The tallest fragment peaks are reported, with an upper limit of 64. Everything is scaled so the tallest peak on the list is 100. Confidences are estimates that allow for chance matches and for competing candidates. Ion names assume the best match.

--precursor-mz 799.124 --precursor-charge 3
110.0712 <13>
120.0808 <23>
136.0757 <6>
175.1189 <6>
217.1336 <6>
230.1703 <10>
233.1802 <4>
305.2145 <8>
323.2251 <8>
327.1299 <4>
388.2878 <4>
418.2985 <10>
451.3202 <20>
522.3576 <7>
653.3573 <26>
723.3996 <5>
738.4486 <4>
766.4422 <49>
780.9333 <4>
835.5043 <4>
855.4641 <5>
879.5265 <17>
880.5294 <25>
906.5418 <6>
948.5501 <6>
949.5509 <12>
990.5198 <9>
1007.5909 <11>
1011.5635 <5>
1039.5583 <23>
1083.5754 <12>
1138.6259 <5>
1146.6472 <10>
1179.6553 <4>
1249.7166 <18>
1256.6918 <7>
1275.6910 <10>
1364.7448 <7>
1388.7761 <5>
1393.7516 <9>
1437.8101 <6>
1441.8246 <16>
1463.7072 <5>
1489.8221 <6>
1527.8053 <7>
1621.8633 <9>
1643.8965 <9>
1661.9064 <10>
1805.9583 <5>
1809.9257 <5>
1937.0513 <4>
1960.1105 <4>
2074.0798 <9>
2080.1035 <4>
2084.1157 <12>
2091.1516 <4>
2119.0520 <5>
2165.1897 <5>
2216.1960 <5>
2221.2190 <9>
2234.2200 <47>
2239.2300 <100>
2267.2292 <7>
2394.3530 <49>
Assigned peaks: y1 +R 175.1189, y7 835.5043, y8 +A 906.5418, y9 +T 1007.5909, y11 +EI 1249.7166, y12 +D 1364.7448, y13 +Y 1527.8053, y14 +K[TMTpro] 1960.1105, b4 1146.6472, b5 +E 1275.6910, b6 +I 1388.7761, b7 +T 1489.8221, b8++ +A 780.9333, b9 +T 1661.9064, b9-H2O 1643.8965, imm(Y) 136.0757, intact tag 305.2145
ID: [TMTpro]-MK[TMTpro]YDEITATYLLLGR
Estimated confidence: 99%
PTMs: a TMTpro tag on the N-terminus and a TMTpro tag on K2 | Theoretical neutral mass: 2394.3478 Da | Cleavages seen: 10 of 14 | Protein match: MAP/microtubule affinity-regulating kinase 3 (Mark3, Q8VHF0) | Taxon: Rattus norvegicus

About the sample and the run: The biological material was derived from Rattus norvegicus. Proteins were proteolysed with trypsin. Mass spectrometer used: Q Exactive HF.